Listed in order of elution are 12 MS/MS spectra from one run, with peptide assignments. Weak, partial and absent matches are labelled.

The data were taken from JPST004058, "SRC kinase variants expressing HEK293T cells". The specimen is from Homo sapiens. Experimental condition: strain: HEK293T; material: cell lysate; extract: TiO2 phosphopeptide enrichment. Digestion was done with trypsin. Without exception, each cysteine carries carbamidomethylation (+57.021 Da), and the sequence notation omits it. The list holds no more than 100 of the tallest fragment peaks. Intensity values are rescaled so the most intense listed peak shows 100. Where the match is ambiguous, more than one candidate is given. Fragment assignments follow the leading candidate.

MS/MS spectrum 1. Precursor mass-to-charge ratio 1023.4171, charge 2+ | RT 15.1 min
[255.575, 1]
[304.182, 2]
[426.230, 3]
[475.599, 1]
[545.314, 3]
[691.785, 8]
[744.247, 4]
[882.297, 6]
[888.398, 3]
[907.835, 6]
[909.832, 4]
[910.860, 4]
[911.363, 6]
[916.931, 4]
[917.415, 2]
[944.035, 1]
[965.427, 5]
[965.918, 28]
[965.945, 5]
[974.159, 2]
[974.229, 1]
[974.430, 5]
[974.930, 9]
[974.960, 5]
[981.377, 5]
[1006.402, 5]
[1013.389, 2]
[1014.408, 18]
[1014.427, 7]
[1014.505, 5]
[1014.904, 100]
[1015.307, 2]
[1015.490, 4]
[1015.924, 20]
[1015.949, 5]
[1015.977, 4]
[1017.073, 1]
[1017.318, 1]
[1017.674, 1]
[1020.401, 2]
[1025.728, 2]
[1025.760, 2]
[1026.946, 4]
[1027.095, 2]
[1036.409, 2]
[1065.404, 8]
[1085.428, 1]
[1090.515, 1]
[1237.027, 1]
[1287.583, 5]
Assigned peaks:
  545.314 y_4
  1085.428 y_8
  691.785 y_11^2 +PAE
  910.860 y_15^2
  426.230 b_4
  974.430 p-98^2
  1014.408 p-18^2
  1014.904 p-17^2
  911.363 y_15^2 iso1
  974.930 p-98^2 iso1
Top hit: QPTVAS(ph)PAES(ph)DEENRQK [fair] or QPT(ph)VASPAES(ph)DEENRQK [speculative]

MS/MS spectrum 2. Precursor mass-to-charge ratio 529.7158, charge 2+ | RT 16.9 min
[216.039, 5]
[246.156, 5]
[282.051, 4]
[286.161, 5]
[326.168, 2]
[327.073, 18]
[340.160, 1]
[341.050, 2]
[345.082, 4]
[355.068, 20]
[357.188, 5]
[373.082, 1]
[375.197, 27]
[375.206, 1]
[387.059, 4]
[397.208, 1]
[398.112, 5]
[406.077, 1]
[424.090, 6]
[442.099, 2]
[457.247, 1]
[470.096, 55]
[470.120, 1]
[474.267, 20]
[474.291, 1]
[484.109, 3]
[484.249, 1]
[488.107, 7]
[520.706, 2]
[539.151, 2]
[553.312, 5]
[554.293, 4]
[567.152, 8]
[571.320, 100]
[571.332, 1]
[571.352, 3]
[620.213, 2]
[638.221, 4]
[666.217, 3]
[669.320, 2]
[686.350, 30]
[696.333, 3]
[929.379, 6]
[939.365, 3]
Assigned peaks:
  246.156 y_2 +AR
  375.197 y_3 +E
  474.267 y_4 +V
  571.320 y_5 +P
  286.161 y_5^2
  686.350 y_6 +D
  929.379 y_7 +Y(ph)
  373.082 b_2 +EY(ph)
  488.107 b_3 +D
  357.188 y_3-18
  457.247 y_4-17
  553.312 y_5-18
  554.293 y_5-17
  669.320 y_6-17
  355.068 b_2-18
  470.096 b_3-18
  567.152 b_4-18
  666.217 b_5-18
  345.082 a_2
  520.706 p-18^2
  397.208 internal-PVEA
Top hit: EY(ph)DPVEAR [firm]
Matched intensity: 80% | Bonds covered: 6 of 7 | Order not fixed by the main ion series: A7-R8

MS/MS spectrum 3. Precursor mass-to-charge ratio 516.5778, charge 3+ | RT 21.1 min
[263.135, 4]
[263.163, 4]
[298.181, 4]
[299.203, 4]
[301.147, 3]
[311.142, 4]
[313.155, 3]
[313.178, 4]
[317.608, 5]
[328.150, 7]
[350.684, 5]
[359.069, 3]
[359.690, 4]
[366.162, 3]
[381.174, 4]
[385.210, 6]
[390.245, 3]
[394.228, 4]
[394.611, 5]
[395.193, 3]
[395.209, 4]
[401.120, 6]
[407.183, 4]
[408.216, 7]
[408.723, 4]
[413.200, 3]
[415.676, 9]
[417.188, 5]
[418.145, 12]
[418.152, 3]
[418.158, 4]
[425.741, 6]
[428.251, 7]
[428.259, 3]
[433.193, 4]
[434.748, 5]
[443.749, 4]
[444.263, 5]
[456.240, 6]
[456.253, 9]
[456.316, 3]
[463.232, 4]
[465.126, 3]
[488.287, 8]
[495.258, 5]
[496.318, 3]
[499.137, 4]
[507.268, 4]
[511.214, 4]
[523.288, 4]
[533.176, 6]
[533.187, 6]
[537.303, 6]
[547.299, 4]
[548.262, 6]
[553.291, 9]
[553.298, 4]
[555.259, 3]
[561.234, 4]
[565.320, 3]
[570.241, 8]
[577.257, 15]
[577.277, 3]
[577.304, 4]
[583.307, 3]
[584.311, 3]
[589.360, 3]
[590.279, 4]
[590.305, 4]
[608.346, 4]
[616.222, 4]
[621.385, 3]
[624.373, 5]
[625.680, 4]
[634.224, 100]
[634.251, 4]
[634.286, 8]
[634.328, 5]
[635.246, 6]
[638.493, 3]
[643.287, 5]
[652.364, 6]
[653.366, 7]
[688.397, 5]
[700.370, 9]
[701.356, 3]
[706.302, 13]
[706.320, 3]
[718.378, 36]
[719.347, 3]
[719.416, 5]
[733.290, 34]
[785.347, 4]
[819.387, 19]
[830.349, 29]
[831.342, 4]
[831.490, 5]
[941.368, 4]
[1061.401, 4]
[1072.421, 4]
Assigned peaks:
  418.152 y_2 +Y(ph)R
  533.176 y_3 +D
  634.224 y_4 +T
  733.290 y_5 +V
  830.349 y_6 +P
  415.676 y_6^2
  643.287 y_10^2
  263.135 b_2 +YV
  488.287 b_4 +KP
  718.378 b_6 +TE
  359.690 b_6^2
  408.216 b_7^2 +P
  401.120 y_2-17
  616.222 y_4-18
  941.368 y_7-18
  570.241 y_9-18^2
  634.286 y_10-18^2
  700.370 b_6-18
  701.356 b_6-17
  350.684 b_6-18^2
  328.150 internal-PTE
  413.200 internal-PVTD
Top hit: YVKPTEPVTDY(ph)R [firm]
Matched intensity: 44% | Bonds covered: 7 of 11 | Order not fixed by the main ion series: Y1-V2, K3-P4, T5-E6, Y11-R12

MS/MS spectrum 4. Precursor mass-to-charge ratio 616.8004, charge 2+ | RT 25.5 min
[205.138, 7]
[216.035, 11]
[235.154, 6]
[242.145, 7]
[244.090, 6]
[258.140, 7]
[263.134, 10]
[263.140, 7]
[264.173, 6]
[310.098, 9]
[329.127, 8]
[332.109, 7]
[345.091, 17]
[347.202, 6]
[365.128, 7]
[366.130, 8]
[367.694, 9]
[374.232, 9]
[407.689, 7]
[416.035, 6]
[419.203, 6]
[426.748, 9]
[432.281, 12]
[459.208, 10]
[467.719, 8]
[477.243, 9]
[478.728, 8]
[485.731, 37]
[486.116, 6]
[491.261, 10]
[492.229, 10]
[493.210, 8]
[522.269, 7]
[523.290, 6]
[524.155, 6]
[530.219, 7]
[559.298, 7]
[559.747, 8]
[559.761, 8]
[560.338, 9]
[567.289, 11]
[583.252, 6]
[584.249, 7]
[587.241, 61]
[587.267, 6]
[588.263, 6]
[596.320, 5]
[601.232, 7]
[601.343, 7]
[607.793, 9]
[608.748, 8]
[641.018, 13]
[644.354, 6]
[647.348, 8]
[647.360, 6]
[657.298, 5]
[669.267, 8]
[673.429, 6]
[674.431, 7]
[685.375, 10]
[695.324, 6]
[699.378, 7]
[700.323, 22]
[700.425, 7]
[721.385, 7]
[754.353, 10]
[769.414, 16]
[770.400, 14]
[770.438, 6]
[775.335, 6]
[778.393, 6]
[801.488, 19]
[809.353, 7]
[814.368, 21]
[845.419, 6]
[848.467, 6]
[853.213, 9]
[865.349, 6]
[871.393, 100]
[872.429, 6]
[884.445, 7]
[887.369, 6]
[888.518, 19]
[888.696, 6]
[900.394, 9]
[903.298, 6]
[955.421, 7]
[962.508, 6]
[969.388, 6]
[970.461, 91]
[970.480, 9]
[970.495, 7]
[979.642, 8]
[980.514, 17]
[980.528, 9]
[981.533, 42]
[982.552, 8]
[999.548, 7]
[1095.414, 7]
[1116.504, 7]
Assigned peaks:
  432.281 y_4
  560.338 y_5 +Q
  673.429 y_6 +L
  801.488 y_7 +Q
  888.518 y_8 +S
  345.091 b_2 +YT(ph)
  900.394 b_7
  607.793 p-18^2
Top hit: YT(ph)SQLQVSVK [fair] or Y(ph)TSQLQVSVK [speculative]

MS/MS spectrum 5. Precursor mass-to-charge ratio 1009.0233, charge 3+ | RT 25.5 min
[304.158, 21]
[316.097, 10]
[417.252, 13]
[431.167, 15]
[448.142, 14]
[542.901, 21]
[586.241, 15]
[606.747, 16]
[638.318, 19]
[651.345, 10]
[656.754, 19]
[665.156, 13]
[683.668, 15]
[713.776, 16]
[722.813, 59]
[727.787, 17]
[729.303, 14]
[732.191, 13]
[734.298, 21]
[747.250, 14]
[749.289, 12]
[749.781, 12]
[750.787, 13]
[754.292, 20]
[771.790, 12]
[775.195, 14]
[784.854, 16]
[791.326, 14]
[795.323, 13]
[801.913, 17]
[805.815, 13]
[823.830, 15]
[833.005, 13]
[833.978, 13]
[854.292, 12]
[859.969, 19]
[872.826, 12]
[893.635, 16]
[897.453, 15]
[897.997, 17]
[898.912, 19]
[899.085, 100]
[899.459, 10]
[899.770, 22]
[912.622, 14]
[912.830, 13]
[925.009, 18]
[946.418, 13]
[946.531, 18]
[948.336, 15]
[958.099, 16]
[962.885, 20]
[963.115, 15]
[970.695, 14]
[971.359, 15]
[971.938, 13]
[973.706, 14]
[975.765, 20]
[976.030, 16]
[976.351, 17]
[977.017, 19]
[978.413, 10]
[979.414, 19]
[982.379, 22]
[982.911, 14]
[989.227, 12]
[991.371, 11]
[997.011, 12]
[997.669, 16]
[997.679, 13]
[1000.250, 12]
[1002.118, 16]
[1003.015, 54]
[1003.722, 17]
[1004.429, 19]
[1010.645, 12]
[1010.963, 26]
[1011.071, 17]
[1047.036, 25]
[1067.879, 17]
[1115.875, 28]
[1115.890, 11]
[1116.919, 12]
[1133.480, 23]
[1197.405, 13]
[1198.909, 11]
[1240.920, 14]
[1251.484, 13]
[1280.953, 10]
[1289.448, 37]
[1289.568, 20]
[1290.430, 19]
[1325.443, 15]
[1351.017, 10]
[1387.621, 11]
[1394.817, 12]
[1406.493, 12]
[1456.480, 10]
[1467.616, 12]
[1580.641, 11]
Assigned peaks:
  304.158 y_2 +ER
  651.345 y_5 +AYL
  1197.405 y_18^2
  1240.920 y_19^2 +S
  1289.448 y_20^2 +P
  448.142 b_4
  823.830 y_14-17^2
  1280.953 y_20-17^2
  316.097 b_3-18
  976.351 p-98^3
  1003.015 p-18^3
Top hit: EGM(ox)NPSY(ph)DEY(ph)ADSDEDQHDAYLER [tentative] or EGM(ox)NPSYDEY(ph)ADS(ph)DEDQHDAYLER [speculative] or EGM(ox)NPSYDEY(ph)ADSDEDQHDAY(ph)LER [speculative] or EGM(ox)NPSY(ph)DEYADS(ph)DEDQHDAYLER [speculative]

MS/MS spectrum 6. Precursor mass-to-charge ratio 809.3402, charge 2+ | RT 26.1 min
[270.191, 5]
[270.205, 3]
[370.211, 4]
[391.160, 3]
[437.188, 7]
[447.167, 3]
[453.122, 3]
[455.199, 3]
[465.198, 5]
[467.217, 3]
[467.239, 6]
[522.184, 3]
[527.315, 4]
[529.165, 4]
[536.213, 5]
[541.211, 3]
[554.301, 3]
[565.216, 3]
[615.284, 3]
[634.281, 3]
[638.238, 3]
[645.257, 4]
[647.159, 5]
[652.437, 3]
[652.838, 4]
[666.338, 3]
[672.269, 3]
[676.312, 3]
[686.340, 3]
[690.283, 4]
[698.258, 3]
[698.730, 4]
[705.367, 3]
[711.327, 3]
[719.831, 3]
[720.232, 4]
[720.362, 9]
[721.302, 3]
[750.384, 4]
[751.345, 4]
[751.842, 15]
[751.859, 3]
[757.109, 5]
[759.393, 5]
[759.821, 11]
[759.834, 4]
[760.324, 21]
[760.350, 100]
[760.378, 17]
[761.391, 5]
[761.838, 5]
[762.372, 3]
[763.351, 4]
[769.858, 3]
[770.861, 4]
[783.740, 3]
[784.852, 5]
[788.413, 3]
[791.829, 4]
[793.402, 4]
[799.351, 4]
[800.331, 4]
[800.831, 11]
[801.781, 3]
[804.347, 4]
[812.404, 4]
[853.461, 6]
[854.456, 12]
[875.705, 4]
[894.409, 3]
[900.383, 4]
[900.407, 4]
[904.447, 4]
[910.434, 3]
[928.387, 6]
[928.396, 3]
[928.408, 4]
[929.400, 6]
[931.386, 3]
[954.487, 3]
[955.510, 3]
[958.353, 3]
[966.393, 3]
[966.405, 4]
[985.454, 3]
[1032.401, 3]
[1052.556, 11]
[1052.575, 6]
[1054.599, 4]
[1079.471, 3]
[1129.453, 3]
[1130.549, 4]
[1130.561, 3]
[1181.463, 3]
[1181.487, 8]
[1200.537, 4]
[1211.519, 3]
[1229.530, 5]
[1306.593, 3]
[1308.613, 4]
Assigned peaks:
  690.283 y_5
  966.393 y_7 +FE
  1181.487 y_9 +SQ
  270.191 b_2 +RL
  437.188 b_3 +S(ph)
  799.351 b_6 +SQF
  928.396 b_7 +E
  1129.453 b_9 +NS
  672.269 y_5-18
  554.301 b_5-98
  634.281 b_5-18
  1130.561 b_10-98
  1211.519 b_10-17
  760.350 p-98^2
  800.331 p-18^2
  800.831 p-17^2
  391.160 internal-FEN
Top hit: RLS(ph)SQFENSVY(ph)K [good]
Matched intensity: 31% | Bonds covered: 6 of 11 | Order not fixed by the main ion series: R1-L2, S4-Q5, N8-S9, V10-K12

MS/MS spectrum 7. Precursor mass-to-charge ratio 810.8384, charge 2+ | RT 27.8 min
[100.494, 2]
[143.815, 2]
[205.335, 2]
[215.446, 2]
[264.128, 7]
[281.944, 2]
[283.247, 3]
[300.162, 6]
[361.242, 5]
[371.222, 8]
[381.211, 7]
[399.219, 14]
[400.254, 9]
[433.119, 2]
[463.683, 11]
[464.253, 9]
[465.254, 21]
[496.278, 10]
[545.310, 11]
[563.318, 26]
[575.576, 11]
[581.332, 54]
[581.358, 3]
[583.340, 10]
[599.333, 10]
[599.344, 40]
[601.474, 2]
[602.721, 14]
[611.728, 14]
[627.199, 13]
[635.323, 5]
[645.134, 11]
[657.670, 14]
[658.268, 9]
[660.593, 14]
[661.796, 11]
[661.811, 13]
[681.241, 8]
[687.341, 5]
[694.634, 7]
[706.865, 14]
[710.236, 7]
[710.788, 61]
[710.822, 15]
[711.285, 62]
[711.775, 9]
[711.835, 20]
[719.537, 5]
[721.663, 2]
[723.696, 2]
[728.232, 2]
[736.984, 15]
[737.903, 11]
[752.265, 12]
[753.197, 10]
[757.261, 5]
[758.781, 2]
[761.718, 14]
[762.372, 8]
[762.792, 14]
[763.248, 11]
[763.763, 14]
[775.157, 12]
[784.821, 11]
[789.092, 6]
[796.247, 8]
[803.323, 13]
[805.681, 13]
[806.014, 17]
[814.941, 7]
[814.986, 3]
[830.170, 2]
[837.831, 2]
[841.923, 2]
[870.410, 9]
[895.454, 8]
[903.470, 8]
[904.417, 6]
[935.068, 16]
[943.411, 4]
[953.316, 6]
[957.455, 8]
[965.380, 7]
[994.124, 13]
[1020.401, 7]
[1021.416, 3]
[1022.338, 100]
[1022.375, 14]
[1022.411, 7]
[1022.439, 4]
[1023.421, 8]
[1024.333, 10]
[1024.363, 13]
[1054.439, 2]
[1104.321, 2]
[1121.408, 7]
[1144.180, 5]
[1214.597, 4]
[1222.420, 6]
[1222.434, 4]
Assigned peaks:
  796.247 y_5
  1022.338 y_7 +PE
  1121.408 y_8 +V
  1222.434 y_9 +T
  611.728 y_9^2
  710.788 y_11^2 +PT
  399.219 b_4
  599.344 b_6 +TV
  1023.421 y_8-98
  602.721 y_9-18^2
  661.796 y_11-98^2
  381.211 b_4-18
  581.332 b_6-18
  496.278 internal-PTTVP
  711.285 y_11^2 iso1
Top hit: SLPTTVPES(ph)PNY(ph)R [good]
Matched intensity: 37% | Bonds covered: 5 of 12 | Order not fixed by the main ion series: S1-L2, P3-T4, P7-E8, S9-R13

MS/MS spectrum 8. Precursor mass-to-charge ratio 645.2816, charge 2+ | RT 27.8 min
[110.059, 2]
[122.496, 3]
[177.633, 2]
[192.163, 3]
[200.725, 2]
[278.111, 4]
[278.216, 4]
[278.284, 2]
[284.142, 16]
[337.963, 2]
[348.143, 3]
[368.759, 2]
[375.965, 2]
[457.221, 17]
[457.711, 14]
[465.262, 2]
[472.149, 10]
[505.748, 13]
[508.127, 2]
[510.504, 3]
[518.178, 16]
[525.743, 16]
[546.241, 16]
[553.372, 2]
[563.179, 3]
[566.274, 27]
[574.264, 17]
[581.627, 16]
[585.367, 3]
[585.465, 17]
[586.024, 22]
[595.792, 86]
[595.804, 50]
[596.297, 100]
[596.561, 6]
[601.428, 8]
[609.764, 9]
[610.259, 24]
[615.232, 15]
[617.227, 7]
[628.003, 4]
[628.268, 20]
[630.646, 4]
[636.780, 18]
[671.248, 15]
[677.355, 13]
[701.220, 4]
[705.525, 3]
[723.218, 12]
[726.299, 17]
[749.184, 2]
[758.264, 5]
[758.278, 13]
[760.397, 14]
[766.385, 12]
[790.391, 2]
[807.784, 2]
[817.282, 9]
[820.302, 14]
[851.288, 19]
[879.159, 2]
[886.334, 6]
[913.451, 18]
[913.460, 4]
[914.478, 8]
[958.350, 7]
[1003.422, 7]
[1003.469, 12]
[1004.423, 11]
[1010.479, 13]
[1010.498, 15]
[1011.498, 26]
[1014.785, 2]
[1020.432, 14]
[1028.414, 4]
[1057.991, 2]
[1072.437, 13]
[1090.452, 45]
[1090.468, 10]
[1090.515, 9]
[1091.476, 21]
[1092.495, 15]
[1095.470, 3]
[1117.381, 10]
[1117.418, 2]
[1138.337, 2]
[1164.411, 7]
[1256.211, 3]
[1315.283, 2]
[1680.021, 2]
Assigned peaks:
  760.397 y_6
  1003.422 y_7 +Y(ph)
  1090.468 y_8 +S
  609.764 y_9^2 +Q
  758.278 b_6
  886.334 b_7 +Q
  1072.437 y_8-18
  596.297 p-98^2
Top hit: AQSY(ph)DIQAWK [firm]
Matched intensity: 16% | Bonds covered: 6 of 9 | Order not fixed by the main ion series: D5-I6, A8-K10

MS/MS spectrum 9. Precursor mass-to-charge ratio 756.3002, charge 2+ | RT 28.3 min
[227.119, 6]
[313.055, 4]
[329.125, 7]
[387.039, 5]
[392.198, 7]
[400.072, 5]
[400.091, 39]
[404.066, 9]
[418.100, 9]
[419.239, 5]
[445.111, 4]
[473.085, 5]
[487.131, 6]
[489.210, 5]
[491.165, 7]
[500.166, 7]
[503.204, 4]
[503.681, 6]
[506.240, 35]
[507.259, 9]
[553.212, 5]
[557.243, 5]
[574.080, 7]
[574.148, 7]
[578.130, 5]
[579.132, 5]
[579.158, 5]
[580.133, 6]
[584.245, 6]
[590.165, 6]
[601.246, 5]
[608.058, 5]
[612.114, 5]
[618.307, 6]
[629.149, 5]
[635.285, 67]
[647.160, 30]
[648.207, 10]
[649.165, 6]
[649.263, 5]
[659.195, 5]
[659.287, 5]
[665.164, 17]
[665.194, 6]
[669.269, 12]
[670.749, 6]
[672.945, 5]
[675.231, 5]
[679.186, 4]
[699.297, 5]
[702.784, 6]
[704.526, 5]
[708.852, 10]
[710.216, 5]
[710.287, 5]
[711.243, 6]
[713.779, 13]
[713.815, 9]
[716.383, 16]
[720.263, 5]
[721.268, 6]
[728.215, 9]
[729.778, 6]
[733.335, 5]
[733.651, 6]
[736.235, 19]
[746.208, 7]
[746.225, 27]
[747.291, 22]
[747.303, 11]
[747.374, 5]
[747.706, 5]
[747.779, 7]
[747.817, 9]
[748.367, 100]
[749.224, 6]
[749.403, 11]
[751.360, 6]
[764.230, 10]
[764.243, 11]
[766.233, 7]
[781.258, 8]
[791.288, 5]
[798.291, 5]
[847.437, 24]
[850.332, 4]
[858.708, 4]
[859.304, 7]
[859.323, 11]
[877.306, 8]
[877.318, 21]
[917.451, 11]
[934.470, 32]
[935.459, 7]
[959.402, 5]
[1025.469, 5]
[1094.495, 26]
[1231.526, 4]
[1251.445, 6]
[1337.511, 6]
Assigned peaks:
  392.198 y_3 +MNK
  506.240 y_4 +N
  635.285 y_5 +E
  748.367 y_6 +I
  847.437 y_7 +V
  934.470 y_8 +S
  1094.495 y_9 +C
  669.269 y_10^2 +Y(ph)
  418.100 b_3 +SSY(ph)
  578.130 b_4 +C
  665.164 b_5 +S
  764.230 b_6 +V
  877.318 b_7 +I
  1251.445 b_10 +ENM
  489.210 y_4-17
  917.451 y_8-17
  400.091 b_3-18
  647.160 b_5-18
  746.225 b_6-18
  859.304 b_7-18
  736.235 a_6
  747.291 p-18^2
  747.779 p-17^2
  404.066 internal-Y(ph)C
  590.165 internal-Y(ph)CSV
Top hit: SSY(ph)CSVIENMNK [firm]
Matched intensity: 54% | Bonds covered: 9 of 11 | Order not fixed by the main ion series: N11-K12

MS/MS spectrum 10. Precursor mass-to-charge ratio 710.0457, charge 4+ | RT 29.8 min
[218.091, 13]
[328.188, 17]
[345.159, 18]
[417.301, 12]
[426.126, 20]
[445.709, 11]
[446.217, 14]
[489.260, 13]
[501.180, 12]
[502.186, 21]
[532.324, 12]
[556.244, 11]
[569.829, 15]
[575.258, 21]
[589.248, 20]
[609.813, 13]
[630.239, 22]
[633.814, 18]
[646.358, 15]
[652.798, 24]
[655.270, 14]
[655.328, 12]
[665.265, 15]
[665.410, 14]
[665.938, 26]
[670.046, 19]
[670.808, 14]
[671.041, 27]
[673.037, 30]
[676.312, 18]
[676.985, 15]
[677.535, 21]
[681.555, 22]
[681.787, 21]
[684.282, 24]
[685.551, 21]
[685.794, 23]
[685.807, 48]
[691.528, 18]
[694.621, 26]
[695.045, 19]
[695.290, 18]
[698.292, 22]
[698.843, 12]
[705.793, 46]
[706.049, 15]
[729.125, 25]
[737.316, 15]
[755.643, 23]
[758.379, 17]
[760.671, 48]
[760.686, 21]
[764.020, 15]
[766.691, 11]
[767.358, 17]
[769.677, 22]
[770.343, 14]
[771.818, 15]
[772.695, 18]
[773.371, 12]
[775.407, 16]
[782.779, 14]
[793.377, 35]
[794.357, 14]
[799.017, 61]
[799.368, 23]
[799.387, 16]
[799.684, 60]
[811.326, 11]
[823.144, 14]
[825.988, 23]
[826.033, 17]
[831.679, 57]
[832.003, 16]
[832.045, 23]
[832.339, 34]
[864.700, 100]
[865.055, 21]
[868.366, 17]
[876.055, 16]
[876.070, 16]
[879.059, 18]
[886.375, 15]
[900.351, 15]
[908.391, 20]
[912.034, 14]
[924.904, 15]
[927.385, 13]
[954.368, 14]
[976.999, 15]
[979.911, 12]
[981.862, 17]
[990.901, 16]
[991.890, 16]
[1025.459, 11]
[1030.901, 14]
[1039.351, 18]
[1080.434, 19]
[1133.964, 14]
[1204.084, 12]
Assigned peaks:
  646.358 y_5
  775.407 y_6 +E
  445.709 y_7^2 +D
  630.239 y_10^2 +S(ph)SD
  755.643 y_18^3
  831.679 y_20^3 +DL
  864.700 y_21^3 +V
  908.391 y_22^3 +M
  345.159 b_3 +NMV
  758.379 y_6-17
  556.244 b_5-17
  655.328 b_6-17
  685.551 p-98^4
  705.793 p-17^4
  685.807 p-98^4 iso1
  706.049 p-17^4 iso1
Top hit: NMVDLVNTHHLHS(ph)S(ph)SDDEDDRLK [speculative] or NMVDLVNTHHLHS(ph)SS(ph)DDEDDRLK [speculative] or NMVDLVNT(ph)HHLHS(ph)SSDDEDDRLK [speculative] or NMVDLVNTHHLHSS(ph)S(ph)DDEDDRLK [speculative]

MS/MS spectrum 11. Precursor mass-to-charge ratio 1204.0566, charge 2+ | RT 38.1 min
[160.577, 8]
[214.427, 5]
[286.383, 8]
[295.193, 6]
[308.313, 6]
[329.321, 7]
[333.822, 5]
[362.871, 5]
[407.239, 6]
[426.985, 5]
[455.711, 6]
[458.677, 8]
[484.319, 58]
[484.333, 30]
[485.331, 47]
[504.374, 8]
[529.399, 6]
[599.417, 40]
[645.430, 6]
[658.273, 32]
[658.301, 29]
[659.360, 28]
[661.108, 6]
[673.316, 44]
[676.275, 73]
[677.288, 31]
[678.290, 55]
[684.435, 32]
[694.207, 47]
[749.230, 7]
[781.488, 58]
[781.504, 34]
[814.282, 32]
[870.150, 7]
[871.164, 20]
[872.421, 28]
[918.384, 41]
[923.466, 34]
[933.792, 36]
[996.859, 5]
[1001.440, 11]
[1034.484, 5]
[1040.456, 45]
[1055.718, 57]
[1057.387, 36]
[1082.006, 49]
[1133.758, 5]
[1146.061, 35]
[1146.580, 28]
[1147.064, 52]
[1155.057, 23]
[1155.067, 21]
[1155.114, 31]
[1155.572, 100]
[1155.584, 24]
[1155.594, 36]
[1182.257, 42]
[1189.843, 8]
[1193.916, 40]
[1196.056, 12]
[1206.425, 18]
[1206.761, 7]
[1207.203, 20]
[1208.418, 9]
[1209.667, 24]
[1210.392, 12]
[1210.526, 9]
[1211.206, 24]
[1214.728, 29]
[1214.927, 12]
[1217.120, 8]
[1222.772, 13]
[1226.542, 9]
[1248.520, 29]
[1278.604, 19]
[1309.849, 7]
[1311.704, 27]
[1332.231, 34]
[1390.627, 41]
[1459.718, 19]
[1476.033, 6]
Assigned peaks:
  484.319 y_4
  684.435 y_6 +SL
  781.488 y_7 +P
  1278.604 y_11
  676.275 b_7
  1001.440 b_10 +PVE
  658.273 b_7-18
  1155.067 p-98^2
Top hit: SGTAETEPVEQDSS(ph)QPSLPLVR [tentative] or SGTAETEPVEQDS(ph)SQPSLPLVR [tentative]

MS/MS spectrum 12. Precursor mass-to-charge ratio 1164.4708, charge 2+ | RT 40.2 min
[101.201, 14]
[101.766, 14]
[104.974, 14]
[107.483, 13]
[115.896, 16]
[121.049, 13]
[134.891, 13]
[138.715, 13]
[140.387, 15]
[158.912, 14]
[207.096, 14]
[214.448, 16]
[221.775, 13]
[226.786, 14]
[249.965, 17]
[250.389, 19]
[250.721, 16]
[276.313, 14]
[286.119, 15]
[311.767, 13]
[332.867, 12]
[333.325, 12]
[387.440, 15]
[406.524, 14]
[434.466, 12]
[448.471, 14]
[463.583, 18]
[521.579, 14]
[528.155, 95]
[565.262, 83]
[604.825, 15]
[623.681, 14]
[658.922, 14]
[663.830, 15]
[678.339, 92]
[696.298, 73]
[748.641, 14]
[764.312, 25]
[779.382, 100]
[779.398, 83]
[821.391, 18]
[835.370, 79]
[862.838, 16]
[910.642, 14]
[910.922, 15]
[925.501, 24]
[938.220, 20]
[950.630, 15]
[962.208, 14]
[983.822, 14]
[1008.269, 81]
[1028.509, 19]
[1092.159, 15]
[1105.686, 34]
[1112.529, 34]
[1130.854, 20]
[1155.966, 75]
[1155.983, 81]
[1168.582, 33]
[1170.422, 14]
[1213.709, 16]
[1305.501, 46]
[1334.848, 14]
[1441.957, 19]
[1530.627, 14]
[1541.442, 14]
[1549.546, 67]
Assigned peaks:
  565.262 y_5
  678.339 y_6 +L
  779.382 y_7 +T
  835.370 b_8
  1305.501 b_12
  1549.546 b_14 +ED
  1155.966 p-17^2
Top hit: LSLFSDGDSSES(ph)EDTLSSSER [tentative] or LSLFSDGDSS(ph)ESEDTLSSSER [speculative] or LSLFSDGDS(ph)SESEDTLSSSER [speculative] or LSLFS(ph)DGDSSESEDTLSSSER [speculative]